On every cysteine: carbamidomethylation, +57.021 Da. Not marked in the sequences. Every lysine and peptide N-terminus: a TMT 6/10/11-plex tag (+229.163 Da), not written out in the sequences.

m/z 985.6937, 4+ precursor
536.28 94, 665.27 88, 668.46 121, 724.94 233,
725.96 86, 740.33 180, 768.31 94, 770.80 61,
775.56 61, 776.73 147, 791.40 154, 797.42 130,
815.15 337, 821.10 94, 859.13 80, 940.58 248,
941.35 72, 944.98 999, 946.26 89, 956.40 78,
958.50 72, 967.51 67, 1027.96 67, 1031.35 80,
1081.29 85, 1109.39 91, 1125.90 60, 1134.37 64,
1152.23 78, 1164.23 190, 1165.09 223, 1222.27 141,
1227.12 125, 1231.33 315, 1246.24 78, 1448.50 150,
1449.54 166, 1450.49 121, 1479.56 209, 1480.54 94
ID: ADGATSDDLDLHDDRLSYLSAPGSEYSMYSTDSR
Assignment confidence: 90%
PTMs: only the fixed ones
Chemical formula: C162[13C]4H252N43[15N]O65S
Precursor error: -3.4 ppm
Cleavages seen: 8 of 33
Protein's organism: Homo sapiens
Order not fixed by the main ion series: A1-L19, P22-E25, M28-Y29, S30-D32, S33-R34
Matched peaks: 740.33 y13^2, 797.42 b20^3, 815.15 b21-H2O^3, 821.10 b21^3, 859.13 y7, 946.26 y8, 1027.96 b27^3, 1109.39 y9, 1125.90 b29^3, 1152.23 b19^2, 1222.27 b21-H2O^2, 1227.12 b32^3, 1231.33 b21^2, 1479.56 y13, 1480.54 y13+i

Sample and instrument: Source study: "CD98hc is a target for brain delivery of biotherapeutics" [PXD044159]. Sample organism: Homo sapiens. The digesting enzyme was trypsin. Instrument used: Orbitrap Fusion. Fragmentation used: CID. Fragment tolerance: 0.5 m/z.